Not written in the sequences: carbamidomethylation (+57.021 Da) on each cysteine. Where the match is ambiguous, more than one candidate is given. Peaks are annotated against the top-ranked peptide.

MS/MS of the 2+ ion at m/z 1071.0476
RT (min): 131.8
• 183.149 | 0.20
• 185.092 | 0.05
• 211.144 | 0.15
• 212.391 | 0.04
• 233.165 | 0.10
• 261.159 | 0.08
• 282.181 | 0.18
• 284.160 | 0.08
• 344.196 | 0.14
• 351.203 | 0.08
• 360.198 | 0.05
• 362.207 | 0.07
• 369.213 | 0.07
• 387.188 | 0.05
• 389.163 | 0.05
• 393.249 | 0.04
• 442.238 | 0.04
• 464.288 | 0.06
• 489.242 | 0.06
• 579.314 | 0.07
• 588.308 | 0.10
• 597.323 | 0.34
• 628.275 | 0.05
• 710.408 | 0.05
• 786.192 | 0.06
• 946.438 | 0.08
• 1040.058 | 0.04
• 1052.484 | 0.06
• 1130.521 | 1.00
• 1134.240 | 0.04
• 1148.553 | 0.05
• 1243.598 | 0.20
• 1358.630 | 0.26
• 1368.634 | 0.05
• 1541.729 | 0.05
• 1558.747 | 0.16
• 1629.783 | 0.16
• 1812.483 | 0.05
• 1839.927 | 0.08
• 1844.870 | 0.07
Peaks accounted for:
183.15,int PI-CO
185.09,b2-H2O
211.14,int PI
282.18,int PIA
284.16,b3-H2O
360.20,y3
369.21,int PIAS
387.19,int ASID
489.24,y4
588.31,y5
597.32,int PIASID
946.44,y8
1130.52,y10
1243.60,y11
1358.63,y12
1541.73,y14-NH3
1558.75,y14
1629.78,y15
1839.93,y17
Assignment: TTVPIASIDIPSGWDVEQGR
Conf.: 0.99
Runners-up: nothing close
Bond coverage: 10 of 19; Protein: NAD(P)H-hydrate epimerase (NAXE, A0A671Z005); Protein positions: 206-225; Protein's organism: Sparus aurata; Measured neutral mass: 2140.081 Da; Order not shown by the fragments: T1-V3, P4-I5, S7-I8, P11-S12, G13-D15, Q18-R20

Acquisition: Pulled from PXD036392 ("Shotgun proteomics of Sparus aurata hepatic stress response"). In terms of species, the sample is from Sparus aurata. The sample: material: liver; trial: net handling; time: 45 days. The peptides come from proteins digested with trypsin. Data were collected on Q Exactive.